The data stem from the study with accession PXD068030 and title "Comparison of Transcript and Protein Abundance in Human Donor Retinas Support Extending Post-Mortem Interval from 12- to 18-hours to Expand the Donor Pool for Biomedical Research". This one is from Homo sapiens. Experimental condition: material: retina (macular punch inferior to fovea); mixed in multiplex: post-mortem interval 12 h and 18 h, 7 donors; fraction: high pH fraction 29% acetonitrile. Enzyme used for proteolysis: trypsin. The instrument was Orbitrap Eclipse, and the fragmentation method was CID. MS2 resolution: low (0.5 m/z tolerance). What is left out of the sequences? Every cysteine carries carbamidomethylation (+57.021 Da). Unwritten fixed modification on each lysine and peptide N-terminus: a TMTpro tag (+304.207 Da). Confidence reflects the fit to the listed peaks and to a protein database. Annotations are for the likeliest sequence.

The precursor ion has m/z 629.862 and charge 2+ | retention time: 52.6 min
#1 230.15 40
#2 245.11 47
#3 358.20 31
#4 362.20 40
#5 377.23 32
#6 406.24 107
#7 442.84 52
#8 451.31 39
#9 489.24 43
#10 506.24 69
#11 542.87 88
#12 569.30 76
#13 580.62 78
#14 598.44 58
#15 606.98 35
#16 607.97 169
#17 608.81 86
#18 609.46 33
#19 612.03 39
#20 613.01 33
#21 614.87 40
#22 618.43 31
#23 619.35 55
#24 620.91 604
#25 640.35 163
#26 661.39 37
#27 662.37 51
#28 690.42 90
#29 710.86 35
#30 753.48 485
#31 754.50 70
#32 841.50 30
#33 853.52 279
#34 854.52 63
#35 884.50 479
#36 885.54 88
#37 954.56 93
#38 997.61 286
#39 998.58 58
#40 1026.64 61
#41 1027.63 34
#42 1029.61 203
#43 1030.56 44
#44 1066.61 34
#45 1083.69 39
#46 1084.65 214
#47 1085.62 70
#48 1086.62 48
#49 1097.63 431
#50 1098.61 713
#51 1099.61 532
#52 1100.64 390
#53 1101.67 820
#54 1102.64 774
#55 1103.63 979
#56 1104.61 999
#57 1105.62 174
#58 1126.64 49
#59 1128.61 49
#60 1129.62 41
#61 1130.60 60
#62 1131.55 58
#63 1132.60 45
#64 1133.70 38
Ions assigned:
506.24: y_4
619.35: y_5
690.42: y_6
853.52: y_7
406.24: b_1
569.30: b_2
640.35: b_3
753.48: b_4
884.50: b_5
997.61: b_6
1084.65: b_7
245.11: y_2-NH3
358.20: y_3-NH3
489.24: y_4-NH3
1066.61: b_7-H2O
620.91: precursor-H2O^2+
754.50: b_4 isotope
854.52: y_7 isotope
885.54: b_5 isotope
998.58: b_6 isotope
1085.62: b_7 isotope
Best candidate: TYAIMISR [0.99]
Modifications: only the fixed ones
Intensity explained: 31%
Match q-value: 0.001
Observed mass: 1257.709 Da